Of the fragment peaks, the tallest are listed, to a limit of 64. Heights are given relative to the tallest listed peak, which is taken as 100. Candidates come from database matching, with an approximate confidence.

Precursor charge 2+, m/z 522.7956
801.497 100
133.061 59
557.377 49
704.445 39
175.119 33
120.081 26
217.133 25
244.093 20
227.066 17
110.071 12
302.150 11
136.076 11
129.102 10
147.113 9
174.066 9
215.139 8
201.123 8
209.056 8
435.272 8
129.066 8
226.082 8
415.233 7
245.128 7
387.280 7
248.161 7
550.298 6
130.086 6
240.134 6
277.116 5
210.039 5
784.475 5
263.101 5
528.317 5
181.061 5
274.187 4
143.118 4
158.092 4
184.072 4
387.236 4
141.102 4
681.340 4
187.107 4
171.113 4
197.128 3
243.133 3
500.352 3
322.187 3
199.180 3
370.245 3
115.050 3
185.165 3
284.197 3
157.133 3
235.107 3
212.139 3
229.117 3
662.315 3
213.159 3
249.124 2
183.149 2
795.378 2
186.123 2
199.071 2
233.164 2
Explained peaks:
- Imm-F, 120.081
- int(GI-CO), 143.118
- y1-NH3, 158.092
- int(GI), 171.113
- y1, 175.119
- int(LV-CO), 185.165
- int(LV), 213.159
- int(PF-CO), 217.133
- b2-H2O, 226.082
- b2-NH3, 227.066
- b2, 244.093
- int(PF), 245.128
- y2, 274.187
- int(GIL), 284.197
- int(PFG), 302.150
- y3-NH3, 370.245
- int(PFGI), 415.233
- y4, 500.352
- int(PFGIL), 528.317
- y5, 557.377
- y6, 704.445
- y7-NH3, 784.475
- y7, 801.497
Proposed peptide: DQPFGILVR
Chance of being right: 0.99
Modifications: none
Elemental formula: C48H77N13O13
Theoretical neutral mass: 1043.5764 Da
Intensity explained: 59%
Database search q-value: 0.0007
Precursor neutral mass: 1043.577 Da
Order not shown by the fragments: D1-Q2

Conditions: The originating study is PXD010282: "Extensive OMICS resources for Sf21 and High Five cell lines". Species listed for the study: Spodoptera frugiperda and Trichoplusia ni. Experimental condition: strain: Sf21; material: cells; extract: tryptic peptides, high pH reversed-phase prefractionated; method: MaxQuant Andromeda peak list, HCD FTMS. For digestion, trypsin was used. Multiply charged fragments may be listed at their singly charged m/z, since the data were charge-deconvoluted.